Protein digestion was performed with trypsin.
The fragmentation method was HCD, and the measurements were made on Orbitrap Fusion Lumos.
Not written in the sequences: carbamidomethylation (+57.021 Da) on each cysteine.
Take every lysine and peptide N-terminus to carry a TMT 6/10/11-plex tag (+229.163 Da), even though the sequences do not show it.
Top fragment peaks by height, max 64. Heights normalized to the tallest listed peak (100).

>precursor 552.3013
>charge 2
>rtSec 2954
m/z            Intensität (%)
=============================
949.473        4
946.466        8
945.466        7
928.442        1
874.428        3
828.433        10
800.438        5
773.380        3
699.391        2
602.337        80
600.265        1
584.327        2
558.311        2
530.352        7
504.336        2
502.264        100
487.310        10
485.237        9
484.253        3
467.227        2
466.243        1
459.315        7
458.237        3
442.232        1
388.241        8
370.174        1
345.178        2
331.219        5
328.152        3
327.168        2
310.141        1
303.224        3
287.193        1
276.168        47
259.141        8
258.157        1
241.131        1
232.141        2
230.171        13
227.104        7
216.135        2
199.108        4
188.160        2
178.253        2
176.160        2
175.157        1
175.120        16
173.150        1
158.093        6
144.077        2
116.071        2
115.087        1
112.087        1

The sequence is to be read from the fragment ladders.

The precursor appears at m/z 552.3013 with charge 2+; its neutral mass is 1102.588 Da.

Series: y; read from: C-terminus; start: water plus a proton (19.018):
y1 175.120: +156.102 = R
y2 276.168: +101.048 = T
y4 502.264: +226.096 = a gap that could be E + P
y? 773.380: +271.116 = a gap that could be D + R
From: last y ion; to: whole peptide (MH+); difference: 330.22 = T with the terminal +229.16

b ions read from the N-terminal end; the starting point is a proton (1.007):
b1 331.219: +330.212 = T with the terminal +229.16
b2 388.241: +57.022 = G
b3 487.310: +99.069 = V
b4 602.337: +115.027 = perhaps D
b5 699.391: +97.054 = P
b6 828.433: +129.042 = E
Final b -> MH+ less water: 257.15 = a gap that could be R + T

These steps get as far as TGV<115.027>PETR, leaving the gaps open.

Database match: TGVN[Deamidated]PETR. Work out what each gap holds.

- N[Deamidated]: calculated 115.027, observed 115.027
Peptide mass: 1102.582 Da (calculated).

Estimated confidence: confident
Ions assigned: y4 = 502.264, b4 = 602.337, y2 = 276.168, y1 = 175.120, whole tag = 230.171, b3 = 487.310, b6 = 828.433, y4-NH3 = 485.237, b2 = 388.241, y2-NH3 = 259.141, a3 = 459.315, internal-PE = 227.104, y1-NH3 = 158.093, b1 = 331.219, a6 = 800.438, internal-PE-CO = 199.108, a1 = 303.224, y7 = 773.380, internal-PET = 328.152, y4-H2O = 484.253, b5 = 699.391, b4-H2O = 584.327, immonium R-NH3 = 112.087, y5-NH3 = 600.265, y2-H2O = 258.157, internal-PET-H2O = 310.141